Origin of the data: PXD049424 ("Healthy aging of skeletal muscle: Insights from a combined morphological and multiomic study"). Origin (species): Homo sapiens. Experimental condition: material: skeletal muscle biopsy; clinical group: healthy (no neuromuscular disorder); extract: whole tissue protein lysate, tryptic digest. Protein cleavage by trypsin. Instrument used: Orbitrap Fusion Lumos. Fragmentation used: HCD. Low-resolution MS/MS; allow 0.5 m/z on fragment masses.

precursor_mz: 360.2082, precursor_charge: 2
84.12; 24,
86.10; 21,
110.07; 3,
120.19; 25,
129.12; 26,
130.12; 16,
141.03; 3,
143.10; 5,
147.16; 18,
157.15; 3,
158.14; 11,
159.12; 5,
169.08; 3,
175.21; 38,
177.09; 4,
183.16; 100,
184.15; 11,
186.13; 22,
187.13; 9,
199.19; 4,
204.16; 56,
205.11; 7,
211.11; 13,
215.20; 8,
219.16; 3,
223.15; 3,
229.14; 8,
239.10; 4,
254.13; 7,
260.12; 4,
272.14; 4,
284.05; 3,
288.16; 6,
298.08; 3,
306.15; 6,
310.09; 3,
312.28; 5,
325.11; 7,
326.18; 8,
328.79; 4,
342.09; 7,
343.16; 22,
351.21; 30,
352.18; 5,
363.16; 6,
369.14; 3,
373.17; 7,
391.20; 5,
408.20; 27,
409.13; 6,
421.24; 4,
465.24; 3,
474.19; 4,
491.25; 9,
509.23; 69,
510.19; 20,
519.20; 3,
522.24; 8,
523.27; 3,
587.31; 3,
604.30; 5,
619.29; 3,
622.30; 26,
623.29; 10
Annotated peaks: y1 (147.16), y2 (204.16), y4 (408.20), y5 (509.23), y6 (622.30), b2 (211.11), b4 (369.14), y1-H2O (129.12), y2-H2O (186.13), y4-NH3 (391.20), y5-H2O (491.25), y6-H2O (604.30), a2 (183.16), Imm-L/I (86.10), Imm-F (120.19), y4 isotope (409.13), y5 isotope (510.19), y6 isotope (623.29)
Best match: PITGFGK
Reliability: 0.99
Mods: none
Monoisotopic mass: 718.4014 Da
Matched intensity: 58%
Cleavages seen: 6 of 6
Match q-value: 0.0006
Observed mass: 718.402 Da